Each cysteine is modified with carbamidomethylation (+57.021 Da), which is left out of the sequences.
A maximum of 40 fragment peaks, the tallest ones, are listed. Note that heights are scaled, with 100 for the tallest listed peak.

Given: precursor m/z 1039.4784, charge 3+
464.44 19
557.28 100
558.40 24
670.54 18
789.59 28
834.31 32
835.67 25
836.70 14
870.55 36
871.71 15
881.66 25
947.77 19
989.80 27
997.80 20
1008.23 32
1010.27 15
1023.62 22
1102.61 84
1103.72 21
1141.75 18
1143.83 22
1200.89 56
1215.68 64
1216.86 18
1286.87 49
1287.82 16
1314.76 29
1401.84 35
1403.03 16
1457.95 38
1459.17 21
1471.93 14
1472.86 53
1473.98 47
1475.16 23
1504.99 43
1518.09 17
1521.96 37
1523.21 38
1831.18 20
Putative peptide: MK(carb)EEEVEALLAGQEDSNGCINYEAFVK
Conf.: 20%
Alternative assignments: (carb)-MKEEEVEALLAGQEDSNGCINYEAFVK - 15%
Peaks accounted for, taking the likeliest candidate:
464.44 y4
789.59 b6
870.55 y7
871.71 y7 13C
989.80 b8
1008.23 y18^2
1102.61 b9
1103.72 b9 13C
1143.83 y9
1200.89 y10
1215.68 b10
1216.86 b10 13C
1286.87 b11
1287.82 b11 13C
1314.76 y11
1401.84 y12
1403.03 y12 13C
1471.93 b13
1831.18 y16

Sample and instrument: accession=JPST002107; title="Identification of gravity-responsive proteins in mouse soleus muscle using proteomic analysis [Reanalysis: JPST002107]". Sampled organism(s): Mus musculus. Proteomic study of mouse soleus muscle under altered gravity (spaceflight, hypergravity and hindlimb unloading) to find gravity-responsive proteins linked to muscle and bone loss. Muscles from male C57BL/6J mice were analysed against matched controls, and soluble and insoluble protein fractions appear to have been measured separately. Recorded for this sample: strain: C57BL/6J; material: soleus muscle; treatment: spaceflight. Enzyme: trypsin. Acquired on LTQ Orbitrap Elite. Fragments were measured at unit resolution, so match them within 0.5 m/z.